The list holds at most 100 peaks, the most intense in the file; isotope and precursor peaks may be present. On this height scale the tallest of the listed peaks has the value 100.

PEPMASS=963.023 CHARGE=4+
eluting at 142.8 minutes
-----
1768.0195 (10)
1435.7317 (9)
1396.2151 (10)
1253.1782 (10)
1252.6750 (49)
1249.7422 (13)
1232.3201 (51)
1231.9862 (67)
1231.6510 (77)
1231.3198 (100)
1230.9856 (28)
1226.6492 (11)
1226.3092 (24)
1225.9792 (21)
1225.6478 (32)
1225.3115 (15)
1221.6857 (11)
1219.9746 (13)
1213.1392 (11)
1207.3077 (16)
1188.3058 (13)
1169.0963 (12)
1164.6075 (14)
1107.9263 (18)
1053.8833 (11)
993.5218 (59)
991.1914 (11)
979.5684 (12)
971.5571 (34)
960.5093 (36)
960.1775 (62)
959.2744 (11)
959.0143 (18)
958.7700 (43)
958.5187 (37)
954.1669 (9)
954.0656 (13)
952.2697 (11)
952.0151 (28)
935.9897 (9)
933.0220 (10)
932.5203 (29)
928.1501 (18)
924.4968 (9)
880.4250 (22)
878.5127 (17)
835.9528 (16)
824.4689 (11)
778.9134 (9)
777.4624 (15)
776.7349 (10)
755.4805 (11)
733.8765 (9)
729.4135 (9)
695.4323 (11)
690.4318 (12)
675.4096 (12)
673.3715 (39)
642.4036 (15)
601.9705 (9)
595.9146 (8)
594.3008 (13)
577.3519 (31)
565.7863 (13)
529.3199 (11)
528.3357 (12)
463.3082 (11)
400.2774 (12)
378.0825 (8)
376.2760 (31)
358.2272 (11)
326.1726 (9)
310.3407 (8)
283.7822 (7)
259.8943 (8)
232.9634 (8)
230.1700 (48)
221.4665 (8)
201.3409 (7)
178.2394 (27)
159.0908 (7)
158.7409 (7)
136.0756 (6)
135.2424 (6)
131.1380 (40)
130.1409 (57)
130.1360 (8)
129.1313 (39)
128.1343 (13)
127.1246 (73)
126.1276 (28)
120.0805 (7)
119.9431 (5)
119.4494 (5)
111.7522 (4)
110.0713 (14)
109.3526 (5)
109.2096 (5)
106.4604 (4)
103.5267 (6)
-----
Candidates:
1. [TMT6plex]-GIEILTDMSRPVELSDRETLLNSATTSLNSK[TMT6plex] (almost certain, 99%)
Modifications: a TMT 6/10/11-plex tag on the N-terminus and a TMT 6/10/11-plex tag on K31; Formula: C158[13C]8H284N42[15N]2O57S; Calculated mass: 3848.0607 Da; Intensity explained: 50%; Source protein: T-complex protein 1 subunit delta (CCT4, A0ABI7VRY6); Location: 233-263; Taxon: Felis catus; Neutral mass: 3848.063 Da; Order not fixed by the main ion series: T6-D7, M8-R10, P11-E13, L14-D16, R17-A24
Fragment assignments: 127.1246 tag reporter, 960.1775 y24^3, 993.5218 b16^2, 130.1409 tag reporter, 1252.6750 y21^2, 230.1700 intact tag, 958.7700 prec-17^4, 131.1380 tag reporter, 673.3715 b10^2, 129.1313 tag reporter, 958.5187 prec-18^4, 960.5093 y24^3 isotope, 971.5571 b7, 577.3519 y3, 376.2760 y1, 932.5203 y15^2, 126.1276 tag reporter, 959.0143 prec-17^4 isotope, 878.5127 y6, 835.9528 b13^2, 777.4624 y5, 642.4036 b4, 128.1343 tag reporter, 1188.3058 y30^3, 979.5684 y7, 400.2774 b2, 690.4318 y4, 991.1914 b25^3, 755.4805 b5, 1053.8833 b27^3, 529.3199 b3, 463.3082 y2, 1253.1782 y21^2 isotope, 933.0220 y15^2 isotope, 326.1726 internal PVE, 130.1360 tag reporter

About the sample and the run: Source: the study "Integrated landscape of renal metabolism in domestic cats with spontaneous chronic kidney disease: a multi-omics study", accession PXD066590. This sample is of Felis catus origin. The sample was digested using trypsin. Recorded on Orbitrap Fusion Lumos.